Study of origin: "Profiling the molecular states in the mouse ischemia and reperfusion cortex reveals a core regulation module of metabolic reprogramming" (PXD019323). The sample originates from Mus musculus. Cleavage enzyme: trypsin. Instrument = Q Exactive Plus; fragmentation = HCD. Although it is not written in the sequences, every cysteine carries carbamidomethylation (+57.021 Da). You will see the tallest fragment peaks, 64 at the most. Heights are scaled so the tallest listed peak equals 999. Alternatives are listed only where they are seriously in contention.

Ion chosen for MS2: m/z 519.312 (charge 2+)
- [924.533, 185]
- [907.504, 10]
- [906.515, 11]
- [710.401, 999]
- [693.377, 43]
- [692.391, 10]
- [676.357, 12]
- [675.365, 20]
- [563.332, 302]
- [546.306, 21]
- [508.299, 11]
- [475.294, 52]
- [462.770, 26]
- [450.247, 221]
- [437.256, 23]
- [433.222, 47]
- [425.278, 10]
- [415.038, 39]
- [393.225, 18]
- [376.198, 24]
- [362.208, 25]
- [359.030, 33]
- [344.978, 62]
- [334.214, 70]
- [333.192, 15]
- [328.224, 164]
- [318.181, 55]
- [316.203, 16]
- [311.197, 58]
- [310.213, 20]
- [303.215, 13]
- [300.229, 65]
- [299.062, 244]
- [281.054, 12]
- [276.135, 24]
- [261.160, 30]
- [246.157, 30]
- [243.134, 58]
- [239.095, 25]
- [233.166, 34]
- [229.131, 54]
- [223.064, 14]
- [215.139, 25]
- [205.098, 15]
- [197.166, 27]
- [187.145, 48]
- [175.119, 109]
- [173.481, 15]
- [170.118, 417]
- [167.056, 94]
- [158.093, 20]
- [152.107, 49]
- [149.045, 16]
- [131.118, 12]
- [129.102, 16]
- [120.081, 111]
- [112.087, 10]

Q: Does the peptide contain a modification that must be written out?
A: Yes. Modification entry: hydroxyisobutyrylation on K2.

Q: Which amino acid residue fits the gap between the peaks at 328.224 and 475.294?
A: Gap 147.070: phenylalanine (F), residue mass 147.068.

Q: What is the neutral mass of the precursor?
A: From (m/z − 1.00728) × 2 we get 1036.609 Da.

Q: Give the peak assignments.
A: y1 +R = 175.12, y2 +A = 246.16, y3 +F = 393.23, y4 +G = 450.25, y5 +L = 563.33, y6 +F = 710.40, y7 +K(hib) = 924.53, y7++ = 462.77, b2 +LK(hib) = 328.22, b3 +F = 475.29, y1-NH3 = 158.09, y2-NH3 = 229.13, y3-NH3 = 376.20, y4-NH3 = 433.22, y5-NH3 = 546.31, y6-NH3 = 693.38, y7-NH3 = 907.50, b2-H2O = 310.21, b2-NH3 = 311.20, a2 = 300.23, int. GF = 205.10, int. FL-CO = 233.17, int. FL = 261.16, int. GFA = 276.14, int. FLG = 318.18, int. K(hib)F-CO = 334.21, int. K(hib)F = 362.21, imm(R-NH3) = 112.09, imm(F) = 120.08

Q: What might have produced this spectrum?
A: LK(hib)FLGFAR
ID confidence: high

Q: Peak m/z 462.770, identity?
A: The ion y7++ gives the peak at m/z 462.770; it corresponds to the last 7 residues (KFLGFAR), charge 2+.